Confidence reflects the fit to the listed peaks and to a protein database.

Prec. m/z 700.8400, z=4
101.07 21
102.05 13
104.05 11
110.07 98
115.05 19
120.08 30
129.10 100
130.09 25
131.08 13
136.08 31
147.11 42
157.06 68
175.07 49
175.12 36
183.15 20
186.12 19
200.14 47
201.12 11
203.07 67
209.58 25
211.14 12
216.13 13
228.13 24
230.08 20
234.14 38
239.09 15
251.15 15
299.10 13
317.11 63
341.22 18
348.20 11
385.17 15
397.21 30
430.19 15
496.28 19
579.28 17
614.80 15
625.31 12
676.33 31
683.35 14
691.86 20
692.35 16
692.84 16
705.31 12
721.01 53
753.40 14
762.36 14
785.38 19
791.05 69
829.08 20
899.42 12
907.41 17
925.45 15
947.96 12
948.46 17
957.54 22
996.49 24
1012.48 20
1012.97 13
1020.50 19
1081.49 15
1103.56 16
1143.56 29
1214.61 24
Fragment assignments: y1-H2O+ (129.10), immonium H (110.07), y21+++ (791.05), b2+ (203.07), b3+ (317.11), y19+++ (721.01), a2+ (175.07), internal-NL-CO (200.14), y1+ (147.11), y2+ (234.14), y12++ (676.33), immonium Y (136.08), y3+ (397.21), immonium F (120.08), y10+ (1143.56), y1-NH3+ (130.09), y11+ (1214.61), y9+ (996.49), internal-NL (228.13), immonium Q (101.07), internal-LP-CO (183.15), internal-DN (230.08), y18++ (1012.48), y4+ (496.28), y17++ iso1 (948.46), y8+ (925.45), b4+ (430.19), internal-LH (251.15), y6+ (753.40), b3-H2O+ (299.10), y2-H2O+ (216.13), immonium E (102.05), y5+ (625.31), internal-LP (211.14), y17++ (947.96), internal-PLH (348.20), immonium M (104.05)
Candidates: {"SDNLPLHENGMQIHAFAGDKQ(deam)VYSK": 0.98}
Mods: deamidation on Q21
Calculated monoisotopic mass: 2799.3286 Da
Error: +0.8 ppm
Explained intensity: 69%
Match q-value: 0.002

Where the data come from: The digesting enzyme was trypsin. Spectra were acquired on Q Exactive HF.